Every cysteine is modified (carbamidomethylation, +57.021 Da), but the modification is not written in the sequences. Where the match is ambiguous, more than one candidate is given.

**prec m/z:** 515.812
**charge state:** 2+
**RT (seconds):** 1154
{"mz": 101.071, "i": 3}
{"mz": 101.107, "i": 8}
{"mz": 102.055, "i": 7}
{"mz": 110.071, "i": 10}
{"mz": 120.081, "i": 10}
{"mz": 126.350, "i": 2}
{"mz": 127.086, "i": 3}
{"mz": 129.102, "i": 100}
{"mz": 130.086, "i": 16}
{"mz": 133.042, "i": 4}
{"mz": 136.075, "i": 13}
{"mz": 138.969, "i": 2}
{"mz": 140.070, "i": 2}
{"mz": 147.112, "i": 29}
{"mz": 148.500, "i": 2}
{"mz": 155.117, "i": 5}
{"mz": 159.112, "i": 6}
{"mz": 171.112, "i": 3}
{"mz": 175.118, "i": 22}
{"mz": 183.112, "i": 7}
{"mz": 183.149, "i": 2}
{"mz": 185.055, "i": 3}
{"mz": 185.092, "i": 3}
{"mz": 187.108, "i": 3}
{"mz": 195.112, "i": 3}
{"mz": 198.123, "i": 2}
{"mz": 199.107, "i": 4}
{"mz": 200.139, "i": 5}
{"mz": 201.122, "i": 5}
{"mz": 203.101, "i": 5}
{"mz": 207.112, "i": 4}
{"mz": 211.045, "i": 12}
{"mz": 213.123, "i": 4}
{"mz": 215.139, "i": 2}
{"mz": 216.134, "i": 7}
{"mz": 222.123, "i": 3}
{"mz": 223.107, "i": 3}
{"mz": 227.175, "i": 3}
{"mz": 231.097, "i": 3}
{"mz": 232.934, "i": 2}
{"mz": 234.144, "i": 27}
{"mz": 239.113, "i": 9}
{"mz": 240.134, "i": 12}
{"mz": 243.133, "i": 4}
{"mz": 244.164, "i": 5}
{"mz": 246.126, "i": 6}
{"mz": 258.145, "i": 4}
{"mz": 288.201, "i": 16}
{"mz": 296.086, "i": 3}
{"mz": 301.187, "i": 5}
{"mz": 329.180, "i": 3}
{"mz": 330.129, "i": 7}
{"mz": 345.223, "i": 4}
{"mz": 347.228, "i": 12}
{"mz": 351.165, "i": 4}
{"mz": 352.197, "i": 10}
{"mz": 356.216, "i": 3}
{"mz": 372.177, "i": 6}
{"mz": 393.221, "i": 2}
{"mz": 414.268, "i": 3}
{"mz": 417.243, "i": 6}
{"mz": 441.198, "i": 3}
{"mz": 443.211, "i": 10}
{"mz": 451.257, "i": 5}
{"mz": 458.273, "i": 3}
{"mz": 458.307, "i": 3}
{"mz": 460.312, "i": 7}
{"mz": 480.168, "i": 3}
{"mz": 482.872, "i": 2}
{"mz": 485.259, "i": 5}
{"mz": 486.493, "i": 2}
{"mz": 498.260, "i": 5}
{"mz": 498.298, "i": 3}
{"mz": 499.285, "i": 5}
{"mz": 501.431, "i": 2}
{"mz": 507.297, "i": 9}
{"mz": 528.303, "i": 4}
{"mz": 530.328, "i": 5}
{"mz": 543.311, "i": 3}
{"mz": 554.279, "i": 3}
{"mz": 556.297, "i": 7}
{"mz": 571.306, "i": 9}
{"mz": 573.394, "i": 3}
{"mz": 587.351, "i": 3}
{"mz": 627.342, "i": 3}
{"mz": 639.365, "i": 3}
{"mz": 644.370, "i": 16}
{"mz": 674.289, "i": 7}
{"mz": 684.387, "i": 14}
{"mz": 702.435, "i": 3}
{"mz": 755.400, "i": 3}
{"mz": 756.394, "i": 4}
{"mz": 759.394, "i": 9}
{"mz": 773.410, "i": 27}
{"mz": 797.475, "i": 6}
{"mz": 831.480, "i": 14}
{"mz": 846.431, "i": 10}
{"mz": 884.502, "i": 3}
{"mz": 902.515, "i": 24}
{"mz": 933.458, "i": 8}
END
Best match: KAEEILLSK (confidence 0.99)
Mods: none; Molecular formula: C46H83N11O15; Explained intensity: 48%; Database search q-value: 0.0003; Precursor neutral mass: 1029.609 Da; Order not shown by the fragments: none
Peak identities:
147.112: y1
234.144: y2
347.228: y3
460.312: y4
573.394: y5
702.435: y6
831.480: y7
902.515: y8
200.139: b2
329.180: b3
571.306: b5
684.387: b6
797.475: b7
884.502: b8
129.102: y1-H2O
130.086: y1-NH3
216.134: y2-H2O
183.112: b2-NH3
441.198: b4-NH3
554.279: b5-NH3
101.107: a1
301.187: a3
543.311: a5
507.297: prec-NH3++
330.129: internal-AEE
356.216: internal-EIL
372.177: internal-EEI
443.211: internal-AEEI
485.259: internal-EEIL
102.055: imm(E)

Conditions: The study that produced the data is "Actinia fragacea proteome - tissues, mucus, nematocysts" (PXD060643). The sample was obtained from Actinia fragacea. Proteolytic enzyme: trypsin. Analysis was carried out on Q Exactive HF.